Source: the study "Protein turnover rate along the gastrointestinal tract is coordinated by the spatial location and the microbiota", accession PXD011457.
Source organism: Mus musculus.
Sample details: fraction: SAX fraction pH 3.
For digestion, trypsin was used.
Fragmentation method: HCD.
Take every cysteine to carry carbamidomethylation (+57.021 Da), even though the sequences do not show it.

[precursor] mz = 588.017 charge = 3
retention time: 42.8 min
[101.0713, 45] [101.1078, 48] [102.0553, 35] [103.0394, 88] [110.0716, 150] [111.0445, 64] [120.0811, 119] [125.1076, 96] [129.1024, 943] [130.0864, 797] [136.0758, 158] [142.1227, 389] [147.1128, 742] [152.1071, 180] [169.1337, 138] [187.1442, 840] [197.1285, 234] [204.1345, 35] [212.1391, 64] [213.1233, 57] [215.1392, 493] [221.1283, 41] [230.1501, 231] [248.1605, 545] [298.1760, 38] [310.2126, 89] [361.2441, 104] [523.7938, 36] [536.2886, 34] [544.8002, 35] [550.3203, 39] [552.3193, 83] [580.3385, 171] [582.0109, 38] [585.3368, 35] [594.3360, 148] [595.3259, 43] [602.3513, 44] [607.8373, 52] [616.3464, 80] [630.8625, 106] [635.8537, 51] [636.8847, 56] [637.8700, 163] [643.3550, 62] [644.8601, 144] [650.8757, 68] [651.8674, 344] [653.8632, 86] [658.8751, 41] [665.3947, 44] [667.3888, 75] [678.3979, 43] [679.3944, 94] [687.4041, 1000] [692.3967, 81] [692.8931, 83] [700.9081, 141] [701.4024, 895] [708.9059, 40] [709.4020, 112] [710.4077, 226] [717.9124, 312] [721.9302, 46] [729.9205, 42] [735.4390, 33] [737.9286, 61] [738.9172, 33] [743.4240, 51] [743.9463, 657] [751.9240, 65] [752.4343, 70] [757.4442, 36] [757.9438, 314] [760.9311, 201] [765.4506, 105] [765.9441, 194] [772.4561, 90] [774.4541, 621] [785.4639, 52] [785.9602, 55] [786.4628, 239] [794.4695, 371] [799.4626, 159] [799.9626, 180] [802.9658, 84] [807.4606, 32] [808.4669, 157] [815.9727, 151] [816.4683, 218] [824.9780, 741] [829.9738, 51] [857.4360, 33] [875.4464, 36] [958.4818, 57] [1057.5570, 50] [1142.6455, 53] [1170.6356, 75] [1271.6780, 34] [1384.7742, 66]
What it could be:
- LTLTFNRTRQAVITK, probability 0.99
PTMs: none | Elemental formula: C78H136N24O22 | Backbone bonds with an ion: 10 of 14 | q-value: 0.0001 | Protein: ATP synthase F(1) complex subunit gamma, mitochondrial (Atp5f1c, Q91VR2) | Location: 271-285 | Protein's organism: Mus musculus
Identified fragments: Imm-Q = 101.0713, Imm-K = 101.1078, Imm-F = 120.0811, y1-H2O = 129.1024, y1-NH3 = 130.0864, y1 = 147.1128, a2 = 187.1442, b2-H2O = 197.1285, b2 = 215.1392, y2-H2O = 230.1501, y2 = 248.1605, b3-H2O = 310.2126, y3 = 361.2441, y14+++ = 550.3203, b9++ = 552.3193, prec-H2O+++ = 582.0109, y10-NH3++ = 585.3368, b10-NH3++ = 607.8373, b10++ = 616.3464, b11-NH3++ = 643.3550, b11++ = 651.8674, y11-NH3++ = 658.8751, y11++ = 667.3888, b12-H2O++ = 692.3967, b12-NH3++ = 692.8931, b12++ = 701.4024, y12-H2O++ = 708.9059, y12-NH3++ = 709.4020, y12++ = 717.9124, b13++ = 757.9438, y13-H2O++ = 765.4506, y13-NH3++ = 765.9441, y13++ = 774.4541, b14-H2O++ = 799.4626, b14-H2O++ isotope = 799.9626, b14++ = 808.4669, y14-H2O++ = 815.9727, y14-NH3++ = 816.4683, y14++ = 824.9780, b12-NH3 = 1384.7742